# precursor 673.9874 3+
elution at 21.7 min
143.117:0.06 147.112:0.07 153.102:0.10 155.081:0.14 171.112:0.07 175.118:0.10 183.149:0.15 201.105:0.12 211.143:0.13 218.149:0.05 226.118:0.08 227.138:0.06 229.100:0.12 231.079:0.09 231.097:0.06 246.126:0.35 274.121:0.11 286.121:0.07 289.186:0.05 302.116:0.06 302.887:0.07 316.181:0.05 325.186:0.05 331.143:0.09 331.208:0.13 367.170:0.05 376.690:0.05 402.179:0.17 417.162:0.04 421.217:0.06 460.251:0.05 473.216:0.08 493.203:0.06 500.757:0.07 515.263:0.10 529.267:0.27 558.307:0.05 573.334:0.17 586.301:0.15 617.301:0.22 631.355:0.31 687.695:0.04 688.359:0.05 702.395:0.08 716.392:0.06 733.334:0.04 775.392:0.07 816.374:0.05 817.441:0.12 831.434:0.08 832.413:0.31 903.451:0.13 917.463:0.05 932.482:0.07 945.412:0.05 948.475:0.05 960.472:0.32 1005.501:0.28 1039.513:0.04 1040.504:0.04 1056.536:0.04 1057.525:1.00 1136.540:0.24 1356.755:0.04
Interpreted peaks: y1 +R 175.118 | y3 +GV 331.208 | y4 +Q[Deamidated] 460.251 | y5 +L 573.334 | y6 +D 688.359 | y7 +S 775.392 | y8 +G 832.413 | y9 +A 903.451 | y10 +G 960.472 | y11 +P 1057.525 | y11^2 529.267 | b2 +C[Carbamidomethyl]I 274.121 | b3 +G 331.143 | b4 +A 402.179 | b5 +I 515.263 | b6 +A 586.301 | b7 +M[Oxidation] 733.334 | y11-18 1039.513 | y11-17 1040.504 | b8-18 816.374 | b9-18 945.412 | a2 246.126 | a6 558.307 | internal IG-28 143.117 | internal PG 155.081 | internal IG 171.112 | internal PGA 226.118 | internal TE 231.097
What it could be:
#1 C[Carbamidomethyl]IGAIAM[Oxidation]TEPGAGSDLQ[Deamidated]GVR, 99%
Molecular formula: C82H138N24O31S2
Monoisotopic mass: 2018.9401 Da
Bonds covered: 16 of 19
Source protein: Long-chain specific acyl-CoA dehydrogenase, mitochondrial (Acadl, P51174)
Protein positions: 166-185
Species: Mus musculus

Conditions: Sample organism: Mus musculus. Sample conditions: genotype: wild type; treatment: anti-MCCA antibody pull-down. The protease used was trypsin. The instrument in this experiment was Q Exactive; ions were fragmented by HCD.